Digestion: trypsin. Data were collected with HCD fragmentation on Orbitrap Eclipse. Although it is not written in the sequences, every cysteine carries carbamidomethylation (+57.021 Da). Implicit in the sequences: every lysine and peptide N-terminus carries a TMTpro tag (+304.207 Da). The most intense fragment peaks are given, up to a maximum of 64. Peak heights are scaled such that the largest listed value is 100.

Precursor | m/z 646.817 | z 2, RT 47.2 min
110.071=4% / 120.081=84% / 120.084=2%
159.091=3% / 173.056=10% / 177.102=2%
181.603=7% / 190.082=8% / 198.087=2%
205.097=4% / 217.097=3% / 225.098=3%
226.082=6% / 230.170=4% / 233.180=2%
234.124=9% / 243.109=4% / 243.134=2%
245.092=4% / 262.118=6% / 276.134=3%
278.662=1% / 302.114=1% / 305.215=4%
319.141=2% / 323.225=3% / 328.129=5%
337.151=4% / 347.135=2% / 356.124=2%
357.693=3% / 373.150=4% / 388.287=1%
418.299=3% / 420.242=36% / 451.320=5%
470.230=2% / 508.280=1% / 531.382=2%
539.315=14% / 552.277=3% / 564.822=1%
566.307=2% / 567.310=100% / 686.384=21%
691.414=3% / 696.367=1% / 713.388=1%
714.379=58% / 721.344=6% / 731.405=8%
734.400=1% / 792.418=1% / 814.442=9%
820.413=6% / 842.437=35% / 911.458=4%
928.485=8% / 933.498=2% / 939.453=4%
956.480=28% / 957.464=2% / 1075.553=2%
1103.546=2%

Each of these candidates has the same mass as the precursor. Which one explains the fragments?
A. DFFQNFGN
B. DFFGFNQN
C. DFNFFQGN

Choice A (DFFQNFGN).

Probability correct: 98%
Peak annotations: 190.08 = y2 +GN, 337.15 = y3 +F, 420.24 = b1 +D, 567.31 = b2 +F, 714.38 = b3 +F, 842.44 = b4 +Q, 956.48 = b5 +N, 1103.55 = b6 +F, 173.06 = y2-NH3, 319.14 = y3-H2O, 696.37 = b3-H2O, 939.45 = b5-NH3, 539.32 = a2, 686.38 = a3, 814.44 = a4, 928.49 = a5, 1075.55 = a6, 177.10 = internal FG-CO, 205.10 = internal FG, 234.12 = internal NF-CO, 243.11 = internal QN, 262.12 = internal NF, 276.13 = internal FQ, 120.08 = imm F, 305.22 = intact tag